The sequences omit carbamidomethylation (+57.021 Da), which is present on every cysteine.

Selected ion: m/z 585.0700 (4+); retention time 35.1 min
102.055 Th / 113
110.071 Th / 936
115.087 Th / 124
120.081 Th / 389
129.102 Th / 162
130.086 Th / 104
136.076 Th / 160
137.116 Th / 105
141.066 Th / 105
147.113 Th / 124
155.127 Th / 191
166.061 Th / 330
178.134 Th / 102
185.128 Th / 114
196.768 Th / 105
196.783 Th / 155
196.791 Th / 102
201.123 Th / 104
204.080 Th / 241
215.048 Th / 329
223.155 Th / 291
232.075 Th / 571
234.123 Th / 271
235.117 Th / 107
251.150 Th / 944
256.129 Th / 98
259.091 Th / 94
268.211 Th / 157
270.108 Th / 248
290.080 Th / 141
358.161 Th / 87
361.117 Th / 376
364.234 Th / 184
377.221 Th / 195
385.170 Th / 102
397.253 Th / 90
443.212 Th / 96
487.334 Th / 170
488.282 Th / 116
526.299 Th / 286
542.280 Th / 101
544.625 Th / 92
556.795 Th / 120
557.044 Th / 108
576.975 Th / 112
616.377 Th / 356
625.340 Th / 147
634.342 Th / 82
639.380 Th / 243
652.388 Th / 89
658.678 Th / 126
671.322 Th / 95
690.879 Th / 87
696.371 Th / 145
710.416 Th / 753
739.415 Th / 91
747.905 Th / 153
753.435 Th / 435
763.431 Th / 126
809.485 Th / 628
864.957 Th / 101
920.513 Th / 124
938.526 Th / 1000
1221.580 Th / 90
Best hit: LHLGSTPHNLTDANIHELARK (confidence 0.90)
PTMs: none; Precursor error: +6.8 ppm; Explained intensity: 39%; Bond coverage: 13 of 20; From protein: Vacuolar protein sorting-associated protein 4A (VPS4A, Q9UN37); Protein positions: 305-325; Species: Homo sapiens; Neutral mass: 2336.251 Da; Order not shown by the fragments: G4-T6, T11-D12, A13-I15, L18-R20
Explained peaks:
147.113	y1
487.334	y4
616.377	y5
753.435	y6
377.221	y6 2+
526.299	y9 2+
634.342	y11 2+
690.879	y12 2+
747.905	y13 2+
544.625	y14 3+
864.957	y15 2+
576.975	y15 3+
658.678	y18 3+
696.371	y19 3+
556.795	y20 4+
251.150	b2
364.234	b3
129.102	y1-H2O
130.086	y1-NH3
625.340	y11-H2O 2+
223.155	a2
102.055	Imm-E
110.071	Imm-H
557.044	y20 4+ 13C

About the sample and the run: The biological material was derived from Homo sapiens. Sample conditions: strain: HEK293; material: cells; extract: total proteome; method: SILAC labelling; fraction: 07. The protease here was trypsin. Fragmented using HCD.